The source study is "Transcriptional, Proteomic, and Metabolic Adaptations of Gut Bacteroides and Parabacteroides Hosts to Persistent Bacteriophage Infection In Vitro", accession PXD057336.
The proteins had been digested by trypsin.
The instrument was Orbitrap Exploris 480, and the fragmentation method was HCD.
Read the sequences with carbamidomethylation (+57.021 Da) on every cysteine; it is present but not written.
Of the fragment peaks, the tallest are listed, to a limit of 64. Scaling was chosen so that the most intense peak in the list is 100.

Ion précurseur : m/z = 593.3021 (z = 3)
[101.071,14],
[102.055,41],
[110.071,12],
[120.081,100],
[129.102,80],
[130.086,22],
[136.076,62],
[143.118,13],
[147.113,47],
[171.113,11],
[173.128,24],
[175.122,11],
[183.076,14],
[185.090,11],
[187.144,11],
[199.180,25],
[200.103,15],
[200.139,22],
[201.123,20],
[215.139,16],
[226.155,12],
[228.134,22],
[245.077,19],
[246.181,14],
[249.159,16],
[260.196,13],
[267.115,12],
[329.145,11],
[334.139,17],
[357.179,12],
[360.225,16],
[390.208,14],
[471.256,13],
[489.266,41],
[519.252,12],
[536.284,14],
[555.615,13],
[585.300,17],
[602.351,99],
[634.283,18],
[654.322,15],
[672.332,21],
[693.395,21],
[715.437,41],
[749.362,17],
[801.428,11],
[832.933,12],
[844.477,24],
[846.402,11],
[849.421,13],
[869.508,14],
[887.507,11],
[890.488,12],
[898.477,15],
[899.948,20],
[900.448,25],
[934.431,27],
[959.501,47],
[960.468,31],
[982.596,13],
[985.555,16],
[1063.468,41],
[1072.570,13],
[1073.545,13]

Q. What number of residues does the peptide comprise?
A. Residues: 16.

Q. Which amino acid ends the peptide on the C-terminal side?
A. Lysine, symbol K.

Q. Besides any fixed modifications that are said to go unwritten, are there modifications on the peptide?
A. No, there is none to report.

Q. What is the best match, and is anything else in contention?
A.
1) AKGQEASFDEILENVK: 99%

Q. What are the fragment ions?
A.
y1: 147.113
y2: 246.181
y3: 360.225
y4: 489.266
y5: 602.351
y6: 715.437
y7: 844.477
y8: 959.501
b2: 200.139
b6: 585.300
b7: 672.332
b9: 934.431
b10: 1063.468
y1-H2O: 129.102
y1-NH3: 130.086
y4-H2O: 471.256
b3-H2O++: 120.081
b7-H2O: 654.322
int DE: 245.077
int QEA: 329.145
int LEN: 357.179
Q immonium: 101.071
E immonium: 102.055